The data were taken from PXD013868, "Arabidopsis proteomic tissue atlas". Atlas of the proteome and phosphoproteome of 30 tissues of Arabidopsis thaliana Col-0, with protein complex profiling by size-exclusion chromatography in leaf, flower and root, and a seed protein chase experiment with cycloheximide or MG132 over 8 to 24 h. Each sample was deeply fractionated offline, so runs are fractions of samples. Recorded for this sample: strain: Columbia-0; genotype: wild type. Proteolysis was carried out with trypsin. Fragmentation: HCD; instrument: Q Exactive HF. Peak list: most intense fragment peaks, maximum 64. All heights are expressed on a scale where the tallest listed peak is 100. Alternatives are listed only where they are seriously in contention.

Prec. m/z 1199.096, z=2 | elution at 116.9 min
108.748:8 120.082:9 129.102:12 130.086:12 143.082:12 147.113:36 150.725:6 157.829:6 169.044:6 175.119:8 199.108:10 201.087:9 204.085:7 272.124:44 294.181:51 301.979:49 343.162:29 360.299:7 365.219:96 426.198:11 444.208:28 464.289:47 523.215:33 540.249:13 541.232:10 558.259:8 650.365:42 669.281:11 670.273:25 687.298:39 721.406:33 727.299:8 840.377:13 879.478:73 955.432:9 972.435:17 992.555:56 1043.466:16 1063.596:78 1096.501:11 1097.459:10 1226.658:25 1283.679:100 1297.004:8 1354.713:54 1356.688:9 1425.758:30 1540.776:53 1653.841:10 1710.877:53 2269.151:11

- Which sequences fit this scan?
  AAEATNEGLDAAGYALGTAWVAFK
P(correct): 99%

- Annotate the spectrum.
  120.082	immonium F
129.102	y1-H2O
130.086	y1-NH3
143.082	b2
147.113	y1
201.087	AE internal
272.124	b3
294.181	y2
343.162	b4
365.219	y3
426.198	b5-H2O
444.208	b5
464.289	y4
540.249	b6-H2O
541.232	b6-NH3
558.259	b6
650.365	y5
669.281	b7-H2O
670.273	b7-NH3
687.298	b7
721.406	y6
727.299	b8-NH3
840.377	b9-NH3
879.478	y8
972.435	b10
992.555	y9
1043.466	b11
1063.596	y10
1096.501	b12-H2O
1097.459	b12-NH3
1226.658	y11
1283.679	y12
1354.713	y13
1425.758	y14
1540.776	y15
1653.841	y16
1710.877	y17

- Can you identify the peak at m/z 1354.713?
  The ion y13 gives the peak at m/z 1354.713; it corresponds to the last 13 residues (AGYALGTAWVAFK), charge 1+.

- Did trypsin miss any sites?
  No missed sites.

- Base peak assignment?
  At m/z 1283.679 the ion is y12, which denotes the last 12 residues (GYALGTAWVAFK), charge 1+.

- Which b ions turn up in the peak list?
  b2, b3, b4, b5, b6, b7, b10 and b11.